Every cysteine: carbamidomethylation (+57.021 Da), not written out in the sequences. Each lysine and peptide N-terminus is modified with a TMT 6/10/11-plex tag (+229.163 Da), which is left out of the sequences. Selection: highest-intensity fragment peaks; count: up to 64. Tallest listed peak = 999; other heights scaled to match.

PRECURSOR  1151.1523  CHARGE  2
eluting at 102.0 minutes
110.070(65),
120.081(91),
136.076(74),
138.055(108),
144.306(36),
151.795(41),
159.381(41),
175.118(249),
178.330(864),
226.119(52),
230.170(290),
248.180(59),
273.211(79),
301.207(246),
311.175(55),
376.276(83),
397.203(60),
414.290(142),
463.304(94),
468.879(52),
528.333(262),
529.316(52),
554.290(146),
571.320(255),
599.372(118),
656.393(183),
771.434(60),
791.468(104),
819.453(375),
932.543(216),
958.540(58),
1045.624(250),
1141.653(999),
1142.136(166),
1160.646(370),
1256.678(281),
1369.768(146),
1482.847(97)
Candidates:
1. ALNAGYILN(deam)GLTVSIPGLER [99%]
PTMs: deamidation on N9 | Formula: C101[13C]4H174N25[15N]O31 | Mass error: -1.8 ppm | Bonds covered: 12 of 19 | Protein: Coatomer subunit gamma-1 (COPG1, Q9Y678) | Location: 541-560 | Observed mass: 2300.290 Da | Residues whose order the peaks leave open: G10-V13, S14-I15, P16-E19
Fragment annotation:
110.070(65) [unassigned],
120.081(91) [unassigned],
136.076(74) [Y immonium],
138.055(108) [unassigned],
144.306(36) [unassigned],
151.795(41) [unassigned],
159.381(41) [unassigned],
175.118(249) [y1],
178.330(864) [unassigned],
226.119(52) [unassigned],
230.170(290) [cleaved tag],
248.180(59) [unassigned],
273.211(79) [a1],
301.207(246) [b1],
311.175(55) [unassigned],
376.276(83) [unassigned],
397.203(60) [unassigned],
414.290(142) [b2],
463.304(94) [unassigned],
468.879(52) [unassigned],
528.333(262) [b3],
529.316(52) [unassigned],
554.290(146) [y5-NH3],
571.320(255) [y5],
599.372(118) [b4],
656.393(183) [b5],
771.434(60) [y7],
791.468(104) [unassigned],
819.453(375) [b6],
932.543(216) [b7],
958.540(58) [unassigned],
1045.624(250) [b8],
1141.653(999) [y11],
1142.136(166) [p-H2O²⁺],
1160.646(370) [b9],
1256.678(281) [y12],
1369.768(146) [y13],
1482.847(97) [y14]

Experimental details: This sample is of Homo sapiens origin. Recorded for this sample: material: cultured cells. Cleavage enzyme: trypsin. Note that the data were acquired on Orbitrap Fusion Lumos with HCD fragmentation.